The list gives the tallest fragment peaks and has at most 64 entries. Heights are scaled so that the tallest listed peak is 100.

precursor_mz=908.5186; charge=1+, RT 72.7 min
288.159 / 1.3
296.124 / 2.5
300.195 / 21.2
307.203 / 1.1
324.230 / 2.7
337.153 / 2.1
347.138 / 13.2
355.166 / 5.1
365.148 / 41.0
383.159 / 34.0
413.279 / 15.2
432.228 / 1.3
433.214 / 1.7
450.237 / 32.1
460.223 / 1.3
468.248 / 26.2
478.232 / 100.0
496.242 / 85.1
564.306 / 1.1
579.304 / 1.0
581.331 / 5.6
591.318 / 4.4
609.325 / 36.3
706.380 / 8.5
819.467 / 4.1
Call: [Gln->pyro-Glu]-QPSSLLPLA
Probability: 99%
Molecular formula: C42H69N9O13 | Monoisotopic mass: 907.5015 Da | Error: +10.8 ppm | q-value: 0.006 | From protein: Cathepsin D (CTSD, P07339) | Organism: Homo sapiens | Neutral mass: 907.511 Da
Explained peaks: [(300.195, "y3+"), (413.279, "y4+"), (296.124, "b3+"), (383.159, "b4+"), (496.242, "b5+"), (609.325, "b6+"), (706.380, "b7+"), (819.467, "b8+"), (365.148, "b4-H2O+"), (478.232, "b5-H2O+"), (591.318, "b6-H2O+"), (355.166, "a4+"), (468.248, "a5+"), (581.331, "a6+"), (288.159, "int SSL"), (324.230, "int LLP")]

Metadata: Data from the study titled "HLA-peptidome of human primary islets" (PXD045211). Species: Homo sapiens. Sample details: material: pancreatic islets; clinical group: non-diabetic donor; treatment: none (untreated); extract: HLA class I-bound peptides (W6/32 immunoprecipitation). A protease was not used on the sample before the peptides were measured. Mass spectrometer used: timsTOF SCP.